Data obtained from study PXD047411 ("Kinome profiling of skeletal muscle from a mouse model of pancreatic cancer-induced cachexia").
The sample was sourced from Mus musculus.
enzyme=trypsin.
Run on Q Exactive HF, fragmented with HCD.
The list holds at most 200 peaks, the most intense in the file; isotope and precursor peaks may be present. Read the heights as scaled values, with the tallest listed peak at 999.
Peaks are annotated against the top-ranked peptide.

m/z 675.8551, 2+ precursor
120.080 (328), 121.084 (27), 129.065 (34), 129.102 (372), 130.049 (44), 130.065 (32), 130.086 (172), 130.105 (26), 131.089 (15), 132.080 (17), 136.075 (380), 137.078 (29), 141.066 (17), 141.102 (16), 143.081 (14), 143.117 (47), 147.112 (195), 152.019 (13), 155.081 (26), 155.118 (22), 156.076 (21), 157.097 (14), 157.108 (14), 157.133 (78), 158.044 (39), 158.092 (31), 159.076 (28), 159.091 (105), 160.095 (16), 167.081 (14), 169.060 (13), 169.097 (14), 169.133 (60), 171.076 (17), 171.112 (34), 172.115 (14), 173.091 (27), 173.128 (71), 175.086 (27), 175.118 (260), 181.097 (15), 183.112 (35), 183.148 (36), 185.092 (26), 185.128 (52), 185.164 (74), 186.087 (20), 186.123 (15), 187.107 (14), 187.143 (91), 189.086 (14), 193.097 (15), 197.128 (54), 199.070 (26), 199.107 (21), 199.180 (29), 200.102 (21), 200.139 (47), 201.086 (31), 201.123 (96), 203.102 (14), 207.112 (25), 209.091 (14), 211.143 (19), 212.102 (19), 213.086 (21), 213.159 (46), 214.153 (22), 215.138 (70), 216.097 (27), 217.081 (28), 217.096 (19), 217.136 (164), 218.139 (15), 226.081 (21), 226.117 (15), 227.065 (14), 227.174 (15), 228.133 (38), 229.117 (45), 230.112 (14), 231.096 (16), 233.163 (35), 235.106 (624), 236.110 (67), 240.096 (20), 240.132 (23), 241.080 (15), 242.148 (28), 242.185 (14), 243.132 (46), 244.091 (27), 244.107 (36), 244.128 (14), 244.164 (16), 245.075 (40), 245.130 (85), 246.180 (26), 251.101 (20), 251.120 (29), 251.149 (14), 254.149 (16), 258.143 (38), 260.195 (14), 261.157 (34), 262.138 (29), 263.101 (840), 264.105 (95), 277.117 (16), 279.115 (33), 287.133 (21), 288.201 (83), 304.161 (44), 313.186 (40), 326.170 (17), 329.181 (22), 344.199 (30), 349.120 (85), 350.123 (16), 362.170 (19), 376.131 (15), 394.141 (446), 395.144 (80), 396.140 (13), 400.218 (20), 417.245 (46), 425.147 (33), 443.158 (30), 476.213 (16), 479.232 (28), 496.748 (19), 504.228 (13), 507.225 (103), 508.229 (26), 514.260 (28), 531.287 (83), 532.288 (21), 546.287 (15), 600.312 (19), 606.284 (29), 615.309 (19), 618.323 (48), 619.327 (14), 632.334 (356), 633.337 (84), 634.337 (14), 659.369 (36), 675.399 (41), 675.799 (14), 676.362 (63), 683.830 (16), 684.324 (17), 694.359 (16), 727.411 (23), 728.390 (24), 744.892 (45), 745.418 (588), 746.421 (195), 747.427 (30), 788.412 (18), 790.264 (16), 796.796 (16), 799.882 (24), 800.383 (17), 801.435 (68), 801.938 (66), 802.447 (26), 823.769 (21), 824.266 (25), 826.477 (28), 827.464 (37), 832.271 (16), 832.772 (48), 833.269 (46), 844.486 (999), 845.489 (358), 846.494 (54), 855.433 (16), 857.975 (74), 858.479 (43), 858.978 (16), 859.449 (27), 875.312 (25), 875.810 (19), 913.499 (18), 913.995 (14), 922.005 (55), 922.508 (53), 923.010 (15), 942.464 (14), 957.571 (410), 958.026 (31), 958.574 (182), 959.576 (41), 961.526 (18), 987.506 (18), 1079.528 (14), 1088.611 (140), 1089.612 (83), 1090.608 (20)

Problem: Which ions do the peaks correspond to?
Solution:
y_1	175.118
y_2	304.161
y_3	417.245
y_4	531.287
y_5	632.334
y_6	745.418
y_7	844.486
y_8	957.571
y_9	1088.611
b_2	263.101
b_3	394.141
b_4	507.225
y_1-H2O	157.108
y_1-NH3	158.092
y_2-NH3	287.133
y_3-NH3	400.218
y_4-NH3	514.260
y_5-NH3	615.309
y_6-H2O	727.411
y_6-NH3	728.390
y_7-H2O	826.477
y_7-NH3	827.464
b_3-H2O	376.131
a_2	235.106
a_4	479.232
internal IV-CO	185.164
internal LT-CO	187.143
internal LT-H2O	197.128
internal NL-CO	200.139
internal IV	213.159
internal LT	215.138
internal TN	216.097
internal MI-CO	217.136
internal NL	228.133
internal LE	243.132
internal MI	245.130
internal FM-CO	251.120
internal FM	279.115
internal LTN	329.181
internal MIV	344.199
immonium F	120.080
immonium F 13C	121.084
internal MI-CO 13C	218.139
a_2 13C	236.110
b_2 13C	264.105
b_3 13C	395.144
b_4 13C	508.229
y_4 13C	532.288
y_5 13C	633.337
y_5 13C2	634.337
y_6 13C	746.421
y_6 13C2	747.427
y_7 13C	845.489
y_7 13C2	846.494
y_8 13C	958.574
y_8 13C2	959.576
y_9 13C	1089.612
y_9 13C2	1090.608

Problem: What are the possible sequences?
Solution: DFMIVLTNLER
P(correct): 99%

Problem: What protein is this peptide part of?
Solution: Laminin subunit alpha-2 (Lama2, Q60675), residues 669 to 679.

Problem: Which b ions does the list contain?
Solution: b2, b3 and b4.

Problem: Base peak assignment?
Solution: At m/z 844.486 the ion is y_7, which denotes the last 7 residues (VLTNLER), charge 1+.

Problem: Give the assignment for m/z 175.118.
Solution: mz=175.118; ion=y_1; description=the last residue (R), charge 1+